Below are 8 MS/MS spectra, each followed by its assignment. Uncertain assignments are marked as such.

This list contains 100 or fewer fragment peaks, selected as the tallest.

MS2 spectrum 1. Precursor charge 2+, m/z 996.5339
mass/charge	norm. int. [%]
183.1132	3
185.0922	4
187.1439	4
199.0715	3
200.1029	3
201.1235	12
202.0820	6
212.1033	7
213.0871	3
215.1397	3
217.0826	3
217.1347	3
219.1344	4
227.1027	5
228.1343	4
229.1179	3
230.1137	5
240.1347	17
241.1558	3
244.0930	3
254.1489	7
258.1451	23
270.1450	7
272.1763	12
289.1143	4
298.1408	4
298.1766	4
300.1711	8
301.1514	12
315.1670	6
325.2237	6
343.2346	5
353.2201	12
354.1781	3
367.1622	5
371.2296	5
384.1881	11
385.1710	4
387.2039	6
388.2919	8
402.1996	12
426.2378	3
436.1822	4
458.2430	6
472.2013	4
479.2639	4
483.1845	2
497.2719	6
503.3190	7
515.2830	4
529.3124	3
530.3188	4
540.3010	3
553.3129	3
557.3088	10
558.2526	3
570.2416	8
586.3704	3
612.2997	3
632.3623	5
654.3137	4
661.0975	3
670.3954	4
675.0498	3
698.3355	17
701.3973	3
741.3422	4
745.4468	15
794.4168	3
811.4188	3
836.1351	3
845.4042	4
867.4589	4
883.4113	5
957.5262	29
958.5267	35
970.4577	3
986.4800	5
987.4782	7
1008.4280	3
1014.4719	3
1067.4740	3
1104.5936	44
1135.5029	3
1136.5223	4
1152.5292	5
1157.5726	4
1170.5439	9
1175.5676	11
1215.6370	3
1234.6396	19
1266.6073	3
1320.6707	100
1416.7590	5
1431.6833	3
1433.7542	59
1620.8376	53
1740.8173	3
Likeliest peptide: VASIWLSEFPDLEDKLK at M+2 (secure, 99%)
Fragment assignments: {"int SI-H2O": 183.1132, "int PD-CO": 185.0922, "int SE-H2O": 199.0715, "int SI": 201.1235, "int PD": 213.0871, "int SE": 217.0826, "int DL": 229.1179, "b3-H2O": 240.1347, "b3": 258.1451, "int IW-CO": 272.1763, "int IW": 300.1711, "a4": 343.2346, "b4-H2O": 353.2201, "b4": 371.2296, "int SIW": 387.2039, "y3": 388.2919, "int ASIW": 458.2430, "y8(2+)": 479.2639, "y4": 503.3190, "a5": 529.3124, "a5 iso1": 530.3188, "b5": 557.3088, "int PDLED": 570.2416, "y5": 632.3623, "b6": 670.3954, "int PDLEDK": 698.3355, "y6": 745.4468, "y8": 957.5262, "y8 iso1": 958.5267, "y9": 1104.5936, "y10-H2O": 1215.6370, "y11": 1320.6707, "y12": 1433.7542}

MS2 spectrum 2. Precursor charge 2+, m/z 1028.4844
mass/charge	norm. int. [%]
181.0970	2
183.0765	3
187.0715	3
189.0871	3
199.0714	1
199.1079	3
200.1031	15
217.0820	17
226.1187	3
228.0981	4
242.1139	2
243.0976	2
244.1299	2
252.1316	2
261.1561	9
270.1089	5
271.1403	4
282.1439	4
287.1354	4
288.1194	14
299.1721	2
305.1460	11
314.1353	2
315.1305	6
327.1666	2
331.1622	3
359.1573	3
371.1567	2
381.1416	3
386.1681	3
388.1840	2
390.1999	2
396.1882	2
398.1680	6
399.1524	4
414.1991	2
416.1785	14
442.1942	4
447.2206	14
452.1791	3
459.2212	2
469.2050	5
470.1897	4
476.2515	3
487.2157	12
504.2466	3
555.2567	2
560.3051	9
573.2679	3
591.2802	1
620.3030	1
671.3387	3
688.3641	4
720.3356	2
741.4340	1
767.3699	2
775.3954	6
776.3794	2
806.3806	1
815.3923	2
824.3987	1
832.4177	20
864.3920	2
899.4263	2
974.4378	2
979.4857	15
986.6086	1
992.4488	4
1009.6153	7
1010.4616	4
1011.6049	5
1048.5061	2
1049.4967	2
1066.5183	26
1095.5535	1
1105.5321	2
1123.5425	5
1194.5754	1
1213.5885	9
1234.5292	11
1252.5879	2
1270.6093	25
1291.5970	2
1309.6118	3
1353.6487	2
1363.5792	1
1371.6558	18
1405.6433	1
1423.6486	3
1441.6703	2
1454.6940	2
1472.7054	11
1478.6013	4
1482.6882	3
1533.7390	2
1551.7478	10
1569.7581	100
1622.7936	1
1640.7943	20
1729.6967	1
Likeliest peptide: GMTTMTTQNAWKLSNENK at M+1 (uncertain, 40%)
Fragment assignments: {"y2-NH3": 244.1299, "y2": 261.1561, "y3": 390.1999, "y4-NH3": 487.2157, "y4": 504.2466, "y5-H2O": 573.2679, "y5": 591.2802, "b14-H2O(2+)": 767.3699, "b14(2+)": 776.3794, "b15-H2O(2+)": 824.3987, "b14-H2O": 1533.7390, "b14": 1551.7478}

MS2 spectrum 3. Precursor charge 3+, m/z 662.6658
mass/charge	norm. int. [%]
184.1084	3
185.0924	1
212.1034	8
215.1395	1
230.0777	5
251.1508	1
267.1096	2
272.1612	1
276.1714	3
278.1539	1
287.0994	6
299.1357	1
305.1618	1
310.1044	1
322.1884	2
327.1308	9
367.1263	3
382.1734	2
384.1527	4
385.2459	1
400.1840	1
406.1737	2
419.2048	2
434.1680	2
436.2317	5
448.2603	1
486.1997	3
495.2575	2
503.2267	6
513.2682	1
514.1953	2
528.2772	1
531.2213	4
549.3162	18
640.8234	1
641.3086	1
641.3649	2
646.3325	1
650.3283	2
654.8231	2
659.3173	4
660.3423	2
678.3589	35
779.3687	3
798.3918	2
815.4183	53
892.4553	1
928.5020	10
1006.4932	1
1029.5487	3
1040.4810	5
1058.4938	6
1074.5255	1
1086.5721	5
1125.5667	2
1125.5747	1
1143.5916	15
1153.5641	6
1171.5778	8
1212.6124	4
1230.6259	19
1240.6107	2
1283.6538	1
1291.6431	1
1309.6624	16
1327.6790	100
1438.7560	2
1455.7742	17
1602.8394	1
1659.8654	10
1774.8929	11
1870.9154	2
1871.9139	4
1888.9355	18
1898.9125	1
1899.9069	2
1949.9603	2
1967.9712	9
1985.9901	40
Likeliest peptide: PNDGFKPSGGTLHELNFR (secure, 99%)
Fragment assignments: {"a2": 184.1084, "int PS": 185.0924, "b2": 212.1034, "int TL": 215.1395, "int ND": 230.0777, "int LH": 251.1508, "int HE": 267.1096, "int GTL": 272.1612, "int FK": 276.1714, "int NDG": 287.0994, "a3": 299.1357, "y2-NH3": 305.1618, "b3-NH3": 310.1044, "y2": 322.1884, "b3": 327.1308, "b4-NH3": 367.1263, "b4": 384.1527, "int PSGGT": 400.1840, "y3-NH3": 419.2048, "int NDGF": 434.1680, "y3": 436.2317, "a5": 503.2267, "int PSGGTL": 513.2682, "b5-NH3": 514.1953, "b5": 531.2213, "y4": 549.3162, "b6-H2O": 641.3086, "b13(2+)": 654.8231, "b6": 659.3173, "y5-H2O": 660.3423, "y5": 678.3589, "y6-NH3": 798.3918, "y6": 815.4183, "y7": 928.5020, "y8": 1029.5487, "b11-H2O": 1040.4810, "b11": 1058.4938, "y9": 1086.5721, "y10-H2O": 1125.5747, "y10": 1143.5916, "b12-H2O": 1153.5641, "b12": 1171.5778, "y11-H2O": 1212.6124, "y11": 1230.6259, "y12-H2O": 1309.6624, "y12": 1327.6790, "y13-NH3": 1438.7560, "y13": 1455.7742, "y14": 1602.8394, "y15": 1659.8654, "y16": 1774.8929, "y17-H2O": 1870.9154, "y17-NH3": 1871.9139, "y17": 1888.9355, "precursor": 1985.9901}

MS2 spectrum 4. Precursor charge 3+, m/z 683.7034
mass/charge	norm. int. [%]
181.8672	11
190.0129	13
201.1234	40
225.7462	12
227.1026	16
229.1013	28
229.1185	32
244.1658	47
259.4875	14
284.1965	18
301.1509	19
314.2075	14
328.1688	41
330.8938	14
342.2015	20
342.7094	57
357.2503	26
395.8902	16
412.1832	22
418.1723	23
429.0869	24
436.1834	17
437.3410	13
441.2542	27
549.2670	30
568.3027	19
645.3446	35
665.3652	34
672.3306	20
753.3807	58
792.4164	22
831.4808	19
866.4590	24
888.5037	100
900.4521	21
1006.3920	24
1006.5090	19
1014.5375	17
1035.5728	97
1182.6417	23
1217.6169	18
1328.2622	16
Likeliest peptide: LDLPEGQLFFGFPMVLPK at M+1 (secure, 99%)
Fragment assignments: {"a2": 201.1234, "int PE": 227.1026, "int PM": 229.1013, "b2": 229.1185, "y2": 244.1658, "a3": 314.2075, "int PMV": 328.1688, "b3": 342.2015, "y6(2+)": 342.7094, "y3": 357.2503, "int PEGQ": 412.1832, "int PMVL": 441.2542, "b5": 568.3027, "b7": 753.3807, "y7": 831.4808, "b8": 866.4590, "y8": 888.5037, "y9": 1035.5728, "y10": 1182.6417, "b11": 1217.6169}

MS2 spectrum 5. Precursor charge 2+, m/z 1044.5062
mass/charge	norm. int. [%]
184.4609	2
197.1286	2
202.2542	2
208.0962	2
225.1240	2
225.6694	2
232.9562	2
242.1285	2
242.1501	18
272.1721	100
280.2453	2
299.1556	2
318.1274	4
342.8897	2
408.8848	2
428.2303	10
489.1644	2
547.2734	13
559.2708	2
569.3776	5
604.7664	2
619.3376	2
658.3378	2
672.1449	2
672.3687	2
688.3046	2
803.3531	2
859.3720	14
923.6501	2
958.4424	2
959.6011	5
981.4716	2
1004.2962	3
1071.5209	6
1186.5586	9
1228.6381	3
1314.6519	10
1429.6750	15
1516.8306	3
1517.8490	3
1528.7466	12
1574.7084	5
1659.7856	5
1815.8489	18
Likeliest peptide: LQWMVDKDLVGNWDDPR at M+1 (secure, 99%)
Fragment assignments: {"b2-NH3": 225.1240, "b2": 242.1501, "y2": 272.1721, "int WM": 318.1274, "b3": 428.2303, "b4": 559.2708, "b5": 658.3378, "y5": 688.3046, "y7": 859.3720, "y8": 958.4424, "y9": 1071.5209, "y10": 1186.5586, "b10": 1228.6381, "y11": 1314.6519, "y12": 1429.6750, "y13": 1528.7466, "y14": 1659.7856, "b15": 1815.8489}

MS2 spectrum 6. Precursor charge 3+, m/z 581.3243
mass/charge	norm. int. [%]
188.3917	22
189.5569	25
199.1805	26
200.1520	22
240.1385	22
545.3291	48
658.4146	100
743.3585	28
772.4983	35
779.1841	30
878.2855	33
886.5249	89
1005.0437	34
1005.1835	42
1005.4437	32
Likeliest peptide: IQTAEEALDLIVDAIK (probable, 90%)
Fragment assignments: {"y5": 545.3291, "y6": 658.4146, "b7": 743.3585, "y8": 886.5249}

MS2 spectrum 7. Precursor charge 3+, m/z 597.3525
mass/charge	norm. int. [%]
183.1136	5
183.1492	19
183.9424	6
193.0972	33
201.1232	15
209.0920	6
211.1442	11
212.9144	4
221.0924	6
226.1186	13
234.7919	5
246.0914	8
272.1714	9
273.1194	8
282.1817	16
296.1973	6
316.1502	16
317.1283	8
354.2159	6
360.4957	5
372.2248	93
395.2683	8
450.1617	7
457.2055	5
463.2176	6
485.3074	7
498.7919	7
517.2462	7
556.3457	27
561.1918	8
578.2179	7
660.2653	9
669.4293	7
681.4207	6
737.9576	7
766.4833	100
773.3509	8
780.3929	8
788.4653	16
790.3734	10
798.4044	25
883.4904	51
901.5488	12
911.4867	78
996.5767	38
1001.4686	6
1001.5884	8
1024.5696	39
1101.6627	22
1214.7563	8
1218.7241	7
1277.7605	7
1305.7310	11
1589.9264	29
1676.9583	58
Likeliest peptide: no reliable match

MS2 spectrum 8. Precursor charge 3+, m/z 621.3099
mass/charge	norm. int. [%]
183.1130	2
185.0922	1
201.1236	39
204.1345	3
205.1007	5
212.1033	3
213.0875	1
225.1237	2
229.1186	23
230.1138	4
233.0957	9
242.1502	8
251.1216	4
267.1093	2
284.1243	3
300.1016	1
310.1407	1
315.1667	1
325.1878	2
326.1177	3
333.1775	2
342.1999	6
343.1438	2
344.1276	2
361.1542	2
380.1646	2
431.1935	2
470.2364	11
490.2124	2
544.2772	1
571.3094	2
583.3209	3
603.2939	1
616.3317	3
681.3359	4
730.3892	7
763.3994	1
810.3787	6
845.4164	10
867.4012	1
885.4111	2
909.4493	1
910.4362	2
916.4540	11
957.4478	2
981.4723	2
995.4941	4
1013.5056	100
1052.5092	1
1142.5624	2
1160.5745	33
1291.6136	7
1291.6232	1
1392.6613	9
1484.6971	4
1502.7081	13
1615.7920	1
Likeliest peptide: DLLQTMFPADFIHEGK (favoured, 75%)
Fragment assignments: {"a2": 201.1236, "y2": 204.1345, "int TM-CO": 205.1007, "int QT-H2O": 212.1033, "b2": 229.1186, "int QT": 230.1138, "int TM": 233.0957, "int LQ": 242.1502, "int HE": 267.1093, "int PAD": 284.1243, "y3-H2O": 315.1667, "y3": 333.1775, "b3": 342.1999, "int QTM-H2O": 343.1438, "int QTM": 361.1542, "int TMF": 380.1646, "int FPAD": 431.1935, "y4": 470.2364, "int PADFI": 544.2772, "b5": 571.3094, "y5": 583.3209, "int PADFIH": 681.3359, "y6": 730.3892, "y7": 845.4164, "y8": 916.4540, "y9-H2O": 995.4941, "y9": 1013.5056, "y10-H2O": 1142.5624, "y10": 1160.5745, "y11": 1291.6136, "y13-H2O": 1502.7081, "y14-H2O": 1615.7920}

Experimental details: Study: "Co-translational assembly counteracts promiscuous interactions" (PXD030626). The sample material stems from Saccharomyces cerevisiae. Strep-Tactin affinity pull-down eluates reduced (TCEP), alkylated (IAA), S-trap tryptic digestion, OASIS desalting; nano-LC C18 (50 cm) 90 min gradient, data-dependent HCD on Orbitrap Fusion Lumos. Digested with trypsin. Source instrument: Orbitrap Fusion Lumos. The peak lists were processed by MaxQuant, which moves fragments of known charge to their 1+ m/z.